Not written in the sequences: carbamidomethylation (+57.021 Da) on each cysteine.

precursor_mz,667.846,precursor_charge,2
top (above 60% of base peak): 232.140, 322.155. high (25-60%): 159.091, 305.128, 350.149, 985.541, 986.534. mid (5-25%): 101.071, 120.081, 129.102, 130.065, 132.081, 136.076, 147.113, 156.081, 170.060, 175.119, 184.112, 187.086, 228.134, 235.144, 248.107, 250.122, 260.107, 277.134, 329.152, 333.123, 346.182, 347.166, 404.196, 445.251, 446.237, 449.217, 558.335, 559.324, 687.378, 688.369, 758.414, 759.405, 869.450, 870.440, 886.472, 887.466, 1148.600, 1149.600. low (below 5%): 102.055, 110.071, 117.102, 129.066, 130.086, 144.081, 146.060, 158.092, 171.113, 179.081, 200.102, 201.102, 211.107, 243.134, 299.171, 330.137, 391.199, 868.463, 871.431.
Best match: WYVQAELVNGR
Estimated probability: 0.99
Mods: none
Monoisotopic mass: 1333.6779 Da
Bonds covered: 10 of 10
Measured neutral mass: 1333.677 Da
Order not shown by the fragments: none
Peak identities: 322.155 a2, 232.140 y2, 159.091 W immonium, 350.149 b2, 985.541 y9, 136.076 Y immonium, 758.414 y7, 886.472 y8, 175.119 y1, 558.335 y5, 869.450 y8-NH3, 228.134 int(VQ), 687.378 y6, 101.071 Q immonium, 449.217 b3, 445.251 y4, 346.182 y3, 329.152 y3-NH3, 1148.600 y10, 158.092 y1-NH3, 200.102 int(QA), 868.463 y8-H2O, 299.171 int(VQA), 243.134 int(EL), 102.055 E immonium, 391.199 int(YVQ)

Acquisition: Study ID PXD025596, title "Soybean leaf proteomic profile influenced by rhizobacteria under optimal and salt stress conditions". Sample organism: Glycine max. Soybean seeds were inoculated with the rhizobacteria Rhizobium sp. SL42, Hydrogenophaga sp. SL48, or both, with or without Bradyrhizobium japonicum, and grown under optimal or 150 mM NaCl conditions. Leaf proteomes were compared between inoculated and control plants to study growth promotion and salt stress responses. Leaf protein extracted with a plant total protein kit after methanol/acetone washes, tryptic digestion, shotgun LC-MS/MS on Orbitrap, Mascot search against soybean RefSeq. Experimental condition: material: leaf; setting: growth chamber, vermiculite; time: 28 days after planting. Proteins were digested with trypsin. For these measurements the instrument was Q Exactive HF.